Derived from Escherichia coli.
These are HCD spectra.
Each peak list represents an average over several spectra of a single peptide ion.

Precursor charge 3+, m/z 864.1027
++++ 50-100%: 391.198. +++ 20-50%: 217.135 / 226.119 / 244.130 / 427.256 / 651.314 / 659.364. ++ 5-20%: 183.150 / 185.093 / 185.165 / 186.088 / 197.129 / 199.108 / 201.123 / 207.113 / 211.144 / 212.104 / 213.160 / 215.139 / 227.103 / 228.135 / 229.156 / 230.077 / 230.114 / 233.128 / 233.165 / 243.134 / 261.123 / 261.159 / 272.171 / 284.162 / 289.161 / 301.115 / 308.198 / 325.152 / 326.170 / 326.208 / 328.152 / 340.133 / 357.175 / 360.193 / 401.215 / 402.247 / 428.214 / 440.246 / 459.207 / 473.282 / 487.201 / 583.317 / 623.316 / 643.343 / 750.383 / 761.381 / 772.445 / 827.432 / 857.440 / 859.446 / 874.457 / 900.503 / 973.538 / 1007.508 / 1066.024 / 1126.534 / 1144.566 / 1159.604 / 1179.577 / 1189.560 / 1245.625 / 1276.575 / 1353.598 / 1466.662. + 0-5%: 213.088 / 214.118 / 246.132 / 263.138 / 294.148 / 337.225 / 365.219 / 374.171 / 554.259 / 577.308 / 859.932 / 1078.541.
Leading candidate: KYPETAALVADWTDEQIWALNR
ID confidence: very high, 99%
Mods: none
Elemental formula: C118H176N30O36
Calculated monoisotopic mass: 2589.2864 Da
Matched intensity: 18%
Source protein: Pyruvate dehydrogenase E1 component (aceE, P0AFG8)
Species: Escherichia coli
Stretches of unproven order: K1-A7, A10-D11, D14-E15, N21-R22
Fragment assignments:
- y_5, 659.36
- y_4, 473.28
- y_9, 1144.57
- b_11, 1159.60
- y_6, 772.45
- b_8, 874.46
- y_3, 402.25
- y_2, 289.16
- y_10, 1245.63
- y_7, 900.50
- b_9, 973.54
- b_8-NH3, 857.44
- y_10++, 623.32
- b_7, 761.38